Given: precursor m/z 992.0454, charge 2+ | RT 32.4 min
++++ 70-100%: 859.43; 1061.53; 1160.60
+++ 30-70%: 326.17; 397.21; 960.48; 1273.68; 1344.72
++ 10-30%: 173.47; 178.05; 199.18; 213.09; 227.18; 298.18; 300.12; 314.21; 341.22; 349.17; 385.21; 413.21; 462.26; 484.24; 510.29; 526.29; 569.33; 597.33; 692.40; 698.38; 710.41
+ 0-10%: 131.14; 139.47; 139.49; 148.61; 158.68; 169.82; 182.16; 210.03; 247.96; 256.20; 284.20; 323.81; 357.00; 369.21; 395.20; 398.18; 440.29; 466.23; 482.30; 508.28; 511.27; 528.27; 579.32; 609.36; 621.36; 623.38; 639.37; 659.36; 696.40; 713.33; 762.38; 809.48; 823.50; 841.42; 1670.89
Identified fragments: 349.17 (y3), 462.26 (y4), 762.38 (y7), 859.43 (y8), 960.48 (y9), 1061.53 (y10), 1160.60 (y11), 1273.68 (y12), 1344.72 (y13), 227.18 (b2), 314.21 (b3), 526.29 (b5), 639.37 (b6), 710.41 (b7), 823.50 (b8), 841.42 (y8-H2O), 508.28 (b5-H2O), 621.36 (b6-H2O), 692.40 (b7-H2O), 199.18 (a2), 213.09 (internal PD), 284.20 (internal AIV), 298.18 (internal LSP), 300.12 (internal SPD), 326.17 (internal PDI), 397.21 (internal PDIA), 398.18 (internal PGGW), 413.21 (internal LSPD), 510.29 (internal PDIAI), 511.27 (internal PGGWI), 609.36 (internal PDIAIV)
Proposed peptides:
1. LLSPDIAIVTTPGGWISDK - secure, 99%
Modified residues: none
Molecular formula: C91H147N21O28
Explained intensity: 71%
Cleavages seen: 12 of 18
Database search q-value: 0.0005
Organism: Kuenenia stuttgartiensis
Order not shown by the fragments: P4-D5, G13-W15, S17-K19

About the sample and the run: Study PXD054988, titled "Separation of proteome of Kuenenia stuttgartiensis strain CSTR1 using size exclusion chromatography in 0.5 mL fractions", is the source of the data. Biological source: Candidatus Kuenenia stuttgartensis. Conditions of this sample: run type: fraction series; strain: CSTR1; material: cell extract; extract: size exclusion fraction F17 (0.5 mL); fraction: F17. The digest was prepared with trypsin. MS2 spectra: HCD, acquired on Orbitrap Fusion.